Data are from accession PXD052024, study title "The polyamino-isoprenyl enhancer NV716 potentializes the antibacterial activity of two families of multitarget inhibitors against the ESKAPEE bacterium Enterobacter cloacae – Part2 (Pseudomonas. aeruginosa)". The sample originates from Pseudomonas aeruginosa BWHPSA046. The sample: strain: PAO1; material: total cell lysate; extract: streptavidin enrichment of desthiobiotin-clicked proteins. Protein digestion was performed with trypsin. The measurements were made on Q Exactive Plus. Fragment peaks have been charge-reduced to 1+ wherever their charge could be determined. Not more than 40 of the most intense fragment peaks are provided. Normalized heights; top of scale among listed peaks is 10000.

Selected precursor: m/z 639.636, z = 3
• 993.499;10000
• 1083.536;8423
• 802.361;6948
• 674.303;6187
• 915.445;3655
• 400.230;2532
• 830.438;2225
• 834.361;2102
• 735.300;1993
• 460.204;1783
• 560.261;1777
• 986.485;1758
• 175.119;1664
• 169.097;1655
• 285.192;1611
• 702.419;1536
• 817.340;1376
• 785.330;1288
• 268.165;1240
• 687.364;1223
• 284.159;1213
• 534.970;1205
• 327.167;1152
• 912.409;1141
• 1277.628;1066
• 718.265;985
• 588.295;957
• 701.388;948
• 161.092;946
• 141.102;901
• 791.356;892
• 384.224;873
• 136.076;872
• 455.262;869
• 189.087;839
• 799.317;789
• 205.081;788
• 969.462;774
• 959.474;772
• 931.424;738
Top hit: M[Oxidation]VDK[Carbamyl]SDVPALQNC[Carbamidomethyl]PQR
Conf.: 0.70
Next best: [Carbamyl]-M[Oxidation]VDKSDVPALQNC[Carbamidomethyl]PQR (0.20); other (0.10)
Same sequence; the site is what is uncertain.
From protein: Small ribosomal subunit protein uS12 (rpsL, Q9HWD0)
Taxon: Pseudomonas aeruginosa
Explained peaks under the best match: internal PA-CO = 141.102; internal PA = 169.097; y1 = 175.119; internal VPA = 268.165; y3 = 400.230; y4 = 560.261; y5 = 674.303; b6-NH3 = 718.265; b6 = 735.300; y6-NH3 = 785.330; y6 = 802.361; b7-NH3 = 817.340; b7 = 834.361; y7 = 915.445; b8 = 931.424; y8-NH3 = 969.462; y8 = 986.485; y9 = 1083.536